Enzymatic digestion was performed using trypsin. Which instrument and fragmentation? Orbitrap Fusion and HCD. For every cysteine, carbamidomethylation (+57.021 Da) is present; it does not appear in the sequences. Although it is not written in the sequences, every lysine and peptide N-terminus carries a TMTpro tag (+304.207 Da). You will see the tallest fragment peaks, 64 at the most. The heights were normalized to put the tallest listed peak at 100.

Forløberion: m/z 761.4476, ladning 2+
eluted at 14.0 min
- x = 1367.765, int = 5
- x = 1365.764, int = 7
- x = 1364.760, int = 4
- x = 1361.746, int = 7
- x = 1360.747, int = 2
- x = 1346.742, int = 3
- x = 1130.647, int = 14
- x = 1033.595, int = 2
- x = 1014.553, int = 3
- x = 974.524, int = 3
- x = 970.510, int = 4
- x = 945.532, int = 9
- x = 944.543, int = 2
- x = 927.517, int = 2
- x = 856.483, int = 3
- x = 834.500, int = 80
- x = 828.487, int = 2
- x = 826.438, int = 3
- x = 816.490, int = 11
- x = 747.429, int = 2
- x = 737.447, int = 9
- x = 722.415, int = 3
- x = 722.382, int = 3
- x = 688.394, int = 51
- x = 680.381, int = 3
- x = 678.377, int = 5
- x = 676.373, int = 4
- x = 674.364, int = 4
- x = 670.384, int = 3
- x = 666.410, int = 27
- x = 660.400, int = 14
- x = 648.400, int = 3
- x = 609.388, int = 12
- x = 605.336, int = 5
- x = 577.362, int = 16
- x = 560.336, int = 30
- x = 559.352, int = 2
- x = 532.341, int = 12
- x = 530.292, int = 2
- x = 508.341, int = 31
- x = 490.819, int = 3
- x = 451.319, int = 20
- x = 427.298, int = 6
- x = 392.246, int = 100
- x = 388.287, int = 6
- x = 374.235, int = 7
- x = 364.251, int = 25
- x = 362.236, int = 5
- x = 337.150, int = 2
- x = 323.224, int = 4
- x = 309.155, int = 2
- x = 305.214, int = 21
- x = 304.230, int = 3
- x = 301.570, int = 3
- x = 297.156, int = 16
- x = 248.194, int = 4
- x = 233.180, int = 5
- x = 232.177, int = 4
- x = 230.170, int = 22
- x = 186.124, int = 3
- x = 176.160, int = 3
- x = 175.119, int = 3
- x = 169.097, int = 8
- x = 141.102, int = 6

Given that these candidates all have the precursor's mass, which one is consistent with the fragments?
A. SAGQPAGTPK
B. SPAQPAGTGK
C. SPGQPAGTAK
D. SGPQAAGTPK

Option B, SPAQPAGTGK.

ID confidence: confident
Identified fragments:
y_1+: 451.319
y_2+: 508.341
y_3+: 609.388
y_4+: 666.410
y_5+: 737.447
y_6+: 834.500
y_8+: 1033.595
y_9+: 1130.647
b_1+: 392.246
b_3+: 560.336
b_4+: 688.394
b_6+: 856.483
b_8+: 1014.553
y_4-H2O+: 648.400
y_6-H2O+: 816.490
y_7-H2O+: 944.543
y_7-NH3+: 945.532
b_4-H2O+: 670.384
a_1+: 364.251
a_3+: 532.341
a_4+: 660.400
a_6+: 828.487
internal PA-CO: 141.102
internal PA: 169.097
internal PAQ: 297.156
whole tag: 305.214